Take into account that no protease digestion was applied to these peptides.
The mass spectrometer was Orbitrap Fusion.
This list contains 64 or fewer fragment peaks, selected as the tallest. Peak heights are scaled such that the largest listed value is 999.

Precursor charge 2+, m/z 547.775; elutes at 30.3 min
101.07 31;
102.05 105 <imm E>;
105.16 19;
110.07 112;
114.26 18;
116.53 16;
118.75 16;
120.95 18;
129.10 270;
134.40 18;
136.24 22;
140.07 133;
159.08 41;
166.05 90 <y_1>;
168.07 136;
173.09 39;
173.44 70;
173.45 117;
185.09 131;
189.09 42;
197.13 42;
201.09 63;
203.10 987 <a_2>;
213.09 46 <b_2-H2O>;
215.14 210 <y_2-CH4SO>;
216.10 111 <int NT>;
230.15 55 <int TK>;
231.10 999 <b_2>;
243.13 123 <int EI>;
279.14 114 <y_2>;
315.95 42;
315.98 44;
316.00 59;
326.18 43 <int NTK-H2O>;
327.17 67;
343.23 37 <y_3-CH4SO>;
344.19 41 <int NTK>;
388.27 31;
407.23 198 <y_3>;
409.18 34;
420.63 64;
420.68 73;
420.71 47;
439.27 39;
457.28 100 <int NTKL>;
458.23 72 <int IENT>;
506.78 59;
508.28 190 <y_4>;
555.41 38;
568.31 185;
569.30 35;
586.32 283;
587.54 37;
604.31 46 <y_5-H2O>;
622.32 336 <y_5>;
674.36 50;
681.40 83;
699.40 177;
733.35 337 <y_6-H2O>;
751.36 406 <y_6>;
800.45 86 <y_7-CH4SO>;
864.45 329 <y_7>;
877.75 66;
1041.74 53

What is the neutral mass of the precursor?
1093.535 Da, from (m/z − 1.00728) × 2.

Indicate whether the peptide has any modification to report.
Yes, the peptide is modified: oxidation on M9.

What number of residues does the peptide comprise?
The peptide has 9 residues.

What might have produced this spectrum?
TEIENTKLM[Oxidation]
Confidence: 99%

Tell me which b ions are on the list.
b2.